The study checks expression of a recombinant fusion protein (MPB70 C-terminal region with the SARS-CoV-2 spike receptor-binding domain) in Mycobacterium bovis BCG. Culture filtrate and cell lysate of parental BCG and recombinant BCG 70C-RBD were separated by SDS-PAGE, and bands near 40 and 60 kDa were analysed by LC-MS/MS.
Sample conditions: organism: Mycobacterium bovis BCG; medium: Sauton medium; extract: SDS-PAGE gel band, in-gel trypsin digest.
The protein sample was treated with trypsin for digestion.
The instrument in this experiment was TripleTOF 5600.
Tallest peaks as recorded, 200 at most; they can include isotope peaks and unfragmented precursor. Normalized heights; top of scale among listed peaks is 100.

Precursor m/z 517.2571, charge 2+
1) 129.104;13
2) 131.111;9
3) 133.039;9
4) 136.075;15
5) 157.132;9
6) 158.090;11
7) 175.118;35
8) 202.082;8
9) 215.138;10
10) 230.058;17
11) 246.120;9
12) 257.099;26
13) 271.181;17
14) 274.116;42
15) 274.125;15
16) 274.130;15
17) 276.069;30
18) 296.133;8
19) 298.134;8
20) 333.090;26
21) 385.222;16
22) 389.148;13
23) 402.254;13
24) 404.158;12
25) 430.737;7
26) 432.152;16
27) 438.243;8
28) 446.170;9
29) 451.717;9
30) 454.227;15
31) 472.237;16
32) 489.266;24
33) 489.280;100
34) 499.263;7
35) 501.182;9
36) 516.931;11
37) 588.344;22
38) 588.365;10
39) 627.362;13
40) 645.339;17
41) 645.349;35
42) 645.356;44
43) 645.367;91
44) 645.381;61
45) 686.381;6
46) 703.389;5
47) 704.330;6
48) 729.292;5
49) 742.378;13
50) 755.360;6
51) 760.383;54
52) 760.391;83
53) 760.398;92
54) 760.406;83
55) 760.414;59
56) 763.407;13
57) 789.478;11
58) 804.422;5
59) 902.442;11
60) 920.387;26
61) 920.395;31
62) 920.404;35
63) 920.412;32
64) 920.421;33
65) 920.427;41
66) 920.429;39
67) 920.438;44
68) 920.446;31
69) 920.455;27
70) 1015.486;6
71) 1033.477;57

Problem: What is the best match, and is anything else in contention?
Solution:
  IC(cam)DGVSNLR | 99%

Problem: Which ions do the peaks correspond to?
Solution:
* 158.090 = y1-NH3
* 175.118 = y1
* 246.120 = a2
* 271.181 = y2-NH3
* 274.125 = b2
* 333.090 = internal-C(cam)DG
* 385.222 = y3-NH3
* 389.148 = b3
* 402.254 = y3
* 432.152 = internal-C(cam)DGV
* 446.170 = b4
* 451.717 = y8-H2O 2+
* 489.280 = y4
* 588.344 = y5
* 627.362 = y6-H2O
* 645.367 = y6
* 729.292 = b7-NH3
* 742.378 = y7-H2O
* 760.398 = y7
* 920.427 = y8

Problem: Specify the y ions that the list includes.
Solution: y1, y3, y4, y5, y6, y7 and y8.

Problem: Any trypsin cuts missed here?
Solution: Missed cleavages: none.

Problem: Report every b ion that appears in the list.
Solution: b2, b3 and b4.

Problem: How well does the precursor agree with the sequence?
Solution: The theoretical m/z is 517.2584, which gives an error of -2.5 ppm.